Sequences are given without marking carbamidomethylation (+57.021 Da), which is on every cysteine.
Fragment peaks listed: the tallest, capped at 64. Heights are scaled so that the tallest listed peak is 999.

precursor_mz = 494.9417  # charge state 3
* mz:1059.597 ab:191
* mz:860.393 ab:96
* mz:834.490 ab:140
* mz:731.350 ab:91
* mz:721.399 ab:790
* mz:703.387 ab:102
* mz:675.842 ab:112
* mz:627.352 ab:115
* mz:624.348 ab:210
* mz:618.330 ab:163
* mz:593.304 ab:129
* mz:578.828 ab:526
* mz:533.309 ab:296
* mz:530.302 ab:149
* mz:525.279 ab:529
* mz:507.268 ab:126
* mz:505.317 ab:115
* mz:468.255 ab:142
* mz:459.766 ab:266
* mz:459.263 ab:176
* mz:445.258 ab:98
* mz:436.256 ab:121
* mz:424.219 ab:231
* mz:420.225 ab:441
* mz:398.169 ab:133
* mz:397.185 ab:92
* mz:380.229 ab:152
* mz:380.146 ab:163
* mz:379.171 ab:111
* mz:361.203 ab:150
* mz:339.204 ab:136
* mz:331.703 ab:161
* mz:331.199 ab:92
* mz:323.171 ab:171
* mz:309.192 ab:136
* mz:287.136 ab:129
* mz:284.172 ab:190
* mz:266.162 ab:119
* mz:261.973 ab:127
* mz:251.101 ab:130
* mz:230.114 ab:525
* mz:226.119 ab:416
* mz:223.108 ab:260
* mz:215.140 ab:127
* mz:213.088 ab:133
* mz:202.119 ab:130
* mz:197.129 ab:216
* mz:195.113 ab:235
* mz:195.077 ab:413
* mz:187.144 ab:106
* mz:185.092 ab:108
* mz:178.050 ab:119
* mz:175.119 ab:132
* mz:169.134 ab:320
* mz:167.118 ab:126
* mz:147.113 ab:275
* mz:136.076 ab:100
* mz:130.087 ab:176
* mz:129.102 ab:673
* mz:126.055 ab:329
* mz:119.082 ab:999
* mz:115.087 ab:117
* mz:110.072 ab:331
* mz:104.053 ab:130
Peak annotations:
147.11  y1
284.17  y2
468.26  y4
525.28  y5
624.35  y6
721.40  y7
361.20  y7(2+)
834.49  y8
1059.60  y10
530.30  y10(2+)
578.83  y11(2+)
627.35  y12(2+)
230.11  b2
424.22  b4
129.10  y1-18
130.09  y1-17
266.16  y2-18
226.12  y4-17(2+)
507.27  y5-18
703.39  y7-18
213.09  b2-17
202.12  a2
323.17  internal-QPP
339.20  internal-PQL
379.17  internal-GPSH
420.23  internal-QPPP
436.26  internal-PPQL
533.31  internal-PPPQL
110.07  immonium H
ID: TQPPPQLPVGPSHK (very high)
Mods: none | Elemental formula: C67H107N19O19 | Calculated monoisotopic mass: 1481.7991 Da | Error: +2.8 ppm | Explained intensity: 54% | Bonds covered: 10 of 13 | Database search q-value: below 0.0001

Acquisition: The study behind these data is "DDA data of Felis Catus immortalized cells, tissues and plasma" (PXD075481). The sample analysed here came from Felis catus. Digestion of the proteins employed trypsin. For these measurements the instrument was Q Exactive HF and fragmentation was done by HCD.